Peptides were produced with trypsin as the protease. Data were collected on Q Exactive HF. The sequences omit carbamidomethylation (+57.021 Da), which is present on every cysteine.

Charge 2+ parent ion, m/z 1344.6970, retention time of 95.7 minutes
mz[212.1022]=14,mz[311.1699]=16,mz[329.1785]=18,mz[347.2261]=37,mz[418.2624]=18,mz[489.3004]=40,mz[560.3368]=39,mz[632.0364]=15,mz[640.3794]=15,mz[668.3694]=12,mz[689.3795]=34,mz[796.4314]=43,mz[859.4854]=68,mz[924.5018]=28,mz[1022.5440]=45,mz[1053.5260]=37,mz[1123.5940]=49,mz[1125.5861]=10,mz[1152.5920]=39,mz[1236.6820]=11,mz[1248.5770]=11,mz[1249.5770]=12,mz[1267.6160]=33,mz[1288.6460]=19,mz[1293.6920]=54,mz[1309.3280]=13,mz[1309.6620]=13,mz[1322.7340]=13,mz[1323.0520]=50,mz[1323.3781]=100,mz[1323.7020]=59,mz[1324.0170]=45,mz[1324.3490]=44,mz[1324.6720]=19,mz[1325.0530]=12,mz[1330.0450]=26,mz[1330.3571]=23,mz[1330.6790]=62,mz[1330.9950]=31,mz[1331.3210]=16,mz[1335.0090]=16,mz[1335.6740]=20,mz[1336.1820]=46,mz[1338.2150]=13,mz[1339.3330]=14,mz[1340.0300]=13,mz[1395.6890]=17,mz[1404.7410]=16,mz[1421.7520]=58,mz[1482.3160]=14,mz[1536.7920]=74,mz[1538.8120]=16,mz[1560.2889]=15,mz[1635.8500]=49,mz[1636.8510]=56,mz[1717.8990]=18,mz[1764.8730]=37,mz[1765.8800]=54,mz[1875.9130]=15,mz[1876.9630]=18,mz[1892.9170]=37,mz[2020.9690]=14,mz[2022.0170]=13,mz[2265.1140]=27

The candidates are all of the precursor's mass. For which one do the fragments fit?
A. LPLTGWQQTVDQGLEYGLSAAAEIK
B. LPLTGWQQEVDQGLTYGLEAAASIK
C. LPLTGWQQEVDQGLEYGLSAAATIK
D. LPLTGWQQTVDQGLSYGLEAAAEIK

LPLTGWQQEVDQGLTYGLEAAASIK, listed as B.

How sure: 0.99
Peak labels:
mz,ion
347.2261,y3+
418.2624,y4+
489.3004,y5+
560.3368,y6+
689.3795,y7+
859.4854,y9+
1022.5440,y10+
1123.5940,y11+
1236.6820,y12+
1293.6920,y13+
1421.7520,y14+
1536.7920,y15+
1635.8500,y16+
1764.8730,y17+
1892.9170,y18+
668.3694,b6+
796.4314,b7+
924.5018,b8+
1053.5260,b9+
1152.5920,b10+
1267.6160,b11+
1395.6890,b12+
1404.7410,y14-NH3+
1875.9130,y18-NH3+
640.3794,a6+
1335.6740,parent-H2O++
1336.1820,parent-NH3++
1636.8510,y16+ iso1
1765.8800,y17+ iso1